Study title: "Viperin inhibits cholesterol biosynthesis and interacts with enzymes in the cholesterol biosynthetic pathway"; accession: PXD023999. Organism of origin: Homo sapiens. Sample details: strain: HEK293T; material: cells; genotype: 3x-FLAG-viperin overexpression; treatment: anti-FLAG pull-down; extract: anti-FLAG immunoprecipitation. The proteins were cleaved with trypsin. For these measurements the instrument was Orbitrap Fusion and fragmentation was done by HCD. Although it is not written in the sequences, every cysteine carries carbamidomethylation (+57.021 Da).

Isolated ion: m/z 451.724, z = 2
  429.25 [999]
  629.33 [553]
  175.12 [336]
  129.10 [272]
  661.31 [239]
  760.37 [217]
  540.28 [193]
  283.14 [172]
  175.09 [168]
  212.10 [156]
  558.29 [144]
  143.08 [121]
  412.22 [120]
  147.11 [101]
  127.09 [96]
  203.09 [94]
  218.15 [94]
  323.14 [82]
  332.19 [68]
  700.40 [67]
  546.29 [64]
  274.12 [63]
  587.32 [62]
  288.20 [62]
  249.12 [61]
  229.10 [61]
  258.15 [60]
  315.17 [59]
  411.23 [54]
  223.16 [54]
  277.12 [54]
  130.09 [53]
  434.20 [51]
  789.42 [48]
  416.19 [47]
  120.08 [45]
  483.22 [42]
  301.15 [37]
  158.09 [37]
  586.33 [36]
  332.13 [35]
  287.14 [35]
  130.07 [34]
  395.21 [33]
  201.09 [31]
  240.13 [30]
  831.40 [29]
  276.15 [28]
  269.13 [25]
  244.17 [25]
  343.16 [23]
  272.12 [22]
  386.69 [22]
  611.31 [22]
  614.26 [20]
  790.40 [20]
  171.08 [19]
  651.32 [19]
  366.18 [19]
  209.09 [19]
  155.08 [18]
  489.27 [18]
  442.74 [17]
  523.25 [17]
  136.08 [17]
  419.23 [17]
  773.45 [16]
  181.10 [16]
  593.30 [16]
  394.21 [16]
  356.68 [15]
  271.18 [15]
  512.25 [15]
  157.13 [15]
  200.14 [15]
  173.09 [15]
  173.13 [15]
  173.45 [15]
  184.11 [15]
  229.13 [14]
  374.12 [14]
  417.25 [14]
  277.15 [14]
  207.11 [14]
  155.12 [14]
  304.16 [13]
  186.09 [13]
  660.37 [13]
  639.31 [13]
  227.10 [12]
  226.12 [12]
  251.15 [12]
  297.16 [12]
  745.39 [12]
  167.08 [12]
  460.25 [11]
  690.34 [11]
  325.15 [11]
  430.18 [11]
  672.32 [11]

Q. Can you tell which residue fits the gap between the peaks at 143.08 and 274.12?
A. Measured gap 131.04 versus residue mass 131.04: a match to methionine (M).

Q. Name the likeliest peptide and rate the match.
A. AAMAEPNAK (high)

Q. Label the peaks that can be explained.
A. 129.10 = y(1)-H2O; 130.09 = y(1)-NH3; 143.08 = b(2); 147.11 = y(1); 158.09 = NA-CO internal; 173.09 = AE-CO internal; 175.09 = AM-CO internal; 184.11 = PN-CO internal; 186.09 = NA internal; 200.14 = y(2)-H2O; 201.09 = AE internal; 203.09 = AM internal; 209.09 = EP-H2O internal; 212.10 = PN internal; 218.15 = y(2); 227.10 = EP internal; 274.12 = b(3); 283.14 = PNA internal; 315.17 = y(6)(2+); 332.13 = MAE internal; 332.19 = y(3); 411.23 = y(4)-H2O; 412.22 = y(4)-NH3; 429.25 = y(4); 540.28 = y(5)-H2O; 558.29 = y(5); 611.31 = y(6)-H2O; 629.33 = y(6); 760.37 = y(7); 831.40 = y(8)

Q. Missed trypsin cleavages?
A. Missed sites: 0.